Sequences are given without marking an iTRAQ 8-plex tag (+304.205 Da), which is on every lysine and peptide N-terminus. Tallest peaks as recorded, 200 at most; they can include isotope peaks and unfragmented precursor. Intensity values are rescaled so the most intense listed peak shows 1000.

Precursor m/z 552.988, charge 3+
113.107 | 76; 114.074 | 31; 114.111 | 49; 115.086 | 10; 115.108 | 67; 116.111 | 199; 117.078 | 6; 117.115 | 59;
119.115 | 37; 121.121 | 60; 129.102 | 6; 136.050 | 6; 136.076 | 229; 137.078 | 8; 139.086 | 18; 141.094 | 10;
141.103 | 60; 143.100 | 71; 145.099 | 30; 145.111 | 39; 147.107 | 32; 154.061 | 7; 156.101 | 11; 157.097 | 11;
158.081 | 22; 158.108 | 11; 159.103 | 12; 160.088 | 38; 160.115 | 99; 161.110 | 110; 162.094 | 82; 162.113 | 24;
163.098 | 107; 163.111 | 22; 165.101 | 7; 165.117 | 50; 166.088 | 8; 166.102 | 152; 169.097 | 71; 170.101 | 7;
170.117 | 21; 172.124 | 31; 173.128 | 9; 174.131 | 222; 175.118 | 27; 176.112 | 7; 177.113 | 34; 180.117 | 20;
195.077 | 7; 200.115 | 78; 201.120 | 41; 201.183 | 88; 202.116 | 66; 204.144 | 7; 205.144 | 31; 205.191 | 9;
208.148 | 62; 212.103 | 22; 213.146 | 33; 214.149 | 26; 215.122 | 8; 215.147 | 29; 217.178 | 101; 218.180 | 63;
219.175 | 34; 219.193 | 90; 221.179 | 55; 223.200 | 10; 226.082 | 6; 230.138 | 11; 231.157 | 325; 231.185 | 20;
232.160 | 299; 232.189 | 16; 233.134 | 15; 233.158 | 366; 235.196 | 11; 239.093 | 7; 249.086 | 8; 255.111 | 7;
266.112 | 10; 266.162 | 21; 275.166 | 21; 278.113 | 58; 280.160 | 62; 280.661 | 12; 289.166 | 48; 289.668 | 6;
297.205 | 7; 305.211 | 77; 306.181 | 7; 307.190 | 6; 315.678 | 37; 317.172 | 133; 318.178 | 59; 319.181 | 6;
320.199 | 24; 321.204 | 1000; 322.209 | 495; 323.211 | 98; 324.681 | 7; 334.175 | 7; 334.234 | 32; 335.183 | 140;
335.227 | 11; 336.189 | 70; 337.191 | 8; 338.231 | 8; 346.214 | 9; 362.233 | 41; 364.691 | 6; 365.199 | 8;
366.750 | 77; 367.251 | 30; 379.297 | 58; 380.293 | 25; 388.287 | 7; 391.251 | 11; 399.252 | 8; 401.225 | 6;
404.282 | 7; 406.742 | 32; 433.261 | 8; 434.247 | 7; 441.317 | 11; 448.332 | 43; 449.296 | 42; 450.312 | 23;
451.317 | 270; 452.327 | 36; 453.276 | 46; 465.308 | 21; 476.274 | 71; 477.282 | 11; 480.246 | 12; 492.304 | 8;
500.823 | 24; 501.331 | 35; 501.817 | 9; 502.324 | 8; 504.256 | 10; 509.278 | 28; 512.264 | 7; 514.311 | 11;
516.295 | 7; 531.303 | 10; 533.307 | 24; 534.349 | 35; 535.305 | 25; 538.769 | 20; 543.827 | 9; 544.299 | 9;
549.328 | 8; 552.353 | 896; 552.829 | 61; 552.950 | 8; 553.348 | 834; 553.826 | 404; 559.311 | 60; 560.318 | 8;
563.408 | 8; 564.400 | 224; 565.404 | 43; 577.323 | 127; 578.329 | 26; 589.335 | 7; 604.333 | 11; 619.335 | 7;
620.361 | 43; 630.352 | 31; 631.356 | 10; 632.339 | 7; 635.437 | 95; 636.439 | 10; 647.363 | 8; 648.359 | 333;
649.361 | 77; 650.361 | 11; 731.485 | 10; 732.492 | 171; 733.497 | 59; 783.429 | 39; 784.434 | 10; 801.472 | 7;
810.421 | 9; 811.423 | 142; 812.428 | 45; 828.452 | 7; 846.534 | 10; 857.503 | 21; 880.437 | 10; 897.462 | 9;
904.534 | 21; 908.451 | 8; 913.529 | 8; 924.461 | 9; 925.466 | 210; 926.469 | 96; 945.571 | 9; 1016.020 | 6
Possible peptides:
1. GNTAYNPALK	secure, 99%
PTMs: only the fixed ones
Molecular formula: C60[13C]14H121N19[15N]2O21
Explained intensity: 27%
Backbone bonds with an ion: 9 of 9
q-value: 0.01
Protein match: Ig-like domain-containing protein (A5D7Q2)
Residues: 74-83
Measured neutral mass: 1655.942 Da
Peak assignments:
mz,ion
113.107,reporter ion
114.111,reporter ion
115.108,reporter ion
116.111,reporter ion
117.115,reporter ion
119.115,reporter ion
121.121,reporter ion
136.076,immonium Y
137.078,immonium Y iso1
305.211,cleaved tag
334.234,a1+
362.233,b1+
366.750,y4++
367.251,y4++ iso1
451.317,y1+
476.274,b2+
477.282,b2+ iso1
549.328,a3+
559.311,b3-H2O+
560.318,b3-H2O+ iso1
564.400,y2+
565.404,y2+ iso1
577.323,b3+
578.329,b3+ iso1
620.361,a4+
630.352,b4-H2O+
631.356,b4-H2O+ iso1
635.437,y3+
636.439,y3+ iso1
648.359,b4+
649.361,b4+ iso1
650.361,b4+ iso2
732.492,y4+
733.497,y4+ iso1
783.429,a5+
784.434,a5+ iso1
811.423,b5+
812.428,b5+ iso1
846.534,y5+
925.466,b6+
926.469,b6+ iso1

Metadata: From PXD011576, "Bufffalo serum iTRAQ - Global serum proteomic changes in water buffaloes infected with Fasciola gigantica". Sample: Bos taurus. The study examines how infection with the liver fluke Fasciola gigantica changes the serum proteome of water buffaloes, in search of diagnostic biomarkers. Infected and mock-infected buffaloes were sampled at 3, 42 and 70 days post-infection, and pooled serum samples were compared by iTRAQ 8-plex labelling. Selected proteins were then validated by PRM. Sample details: material: serum; extract: abundant protein depletion (ProteoMiner), tryptic peptides. Proteins were cut into peptides with trypsin. How were the spectra acquired? On LTQ Orbitrap, using HCD.